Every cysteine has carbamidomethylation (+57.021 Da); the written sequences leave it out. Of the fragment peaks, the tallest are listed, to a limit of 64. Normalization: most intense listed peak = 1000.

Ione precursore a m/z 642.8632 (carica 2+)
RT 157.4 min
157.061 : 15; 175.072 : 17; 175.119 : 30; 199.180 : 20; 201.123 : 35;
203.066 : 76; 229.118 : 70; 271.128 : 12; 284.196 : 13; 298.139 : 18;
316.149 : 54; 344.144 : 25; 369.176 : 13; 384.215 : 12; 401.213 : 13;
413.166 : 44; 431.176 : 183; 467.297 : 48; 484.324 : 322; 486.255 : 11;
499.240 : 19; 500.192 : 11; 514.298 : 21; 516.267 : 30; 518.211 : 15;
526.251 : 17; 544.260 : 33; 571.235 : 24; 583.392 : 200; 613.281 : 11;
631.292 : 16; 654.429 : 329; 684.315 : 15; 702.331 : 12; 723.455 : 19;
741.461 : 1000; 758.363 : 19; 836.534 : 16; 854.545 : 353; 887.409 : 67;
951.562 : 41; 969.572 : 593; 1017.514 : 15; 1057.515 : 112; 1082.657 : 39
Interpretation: SDIDLSAVPVIR
Confidence in the match: 0.99
Modified residues: none
Chemical formula: C56H97N15O19
Calculated mass: 1283.7085 Da
Precursor mass error: +2.6 ppm
Share of listed intensity explained: 90%
Bond coverage: 8 of 11
Taxon: Schaalia odontolytica
Precursor neutral mass: 1283.712 Da
Ions assigned: 175.072: a2; 175.119: y1; 201.123: internal LS; 203.066: b2; 229.118: internal DI; 298.139: b3-H2O; 316.149: b3; 344.144: internal DID; 413.166: b4-H2O; 431.176: b4; 467.297: y4-NH3; 484.324: y4; 516.267: a5; 526.251: b5-H2O; 544.260: b5; 583.392: y5; 613.281: b6-H2O; 631.292: b6; 654.429: y6; 684.315: b7-H2O; 702.331: b7; 723.455: y7-H2O; 741.461: y7; 836.534: y8-H2O; 854.545: y8; 951.562: y9-H2O; 969.572: y9; 1082.657: y10

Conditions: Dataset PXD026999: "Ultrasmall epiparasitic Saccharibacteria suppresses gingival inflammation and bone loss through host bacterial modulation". Sample: Schaalia odontolytica. Sample details: material: cell wall; medium: brain heart infusion (BHI) broth; time: 24 h growth; extract: mutanolysin-released cell wall proteins. Proteins were proteolysed with trypsin. The experiment used Orbitrap Fusion as its mass spectrometer.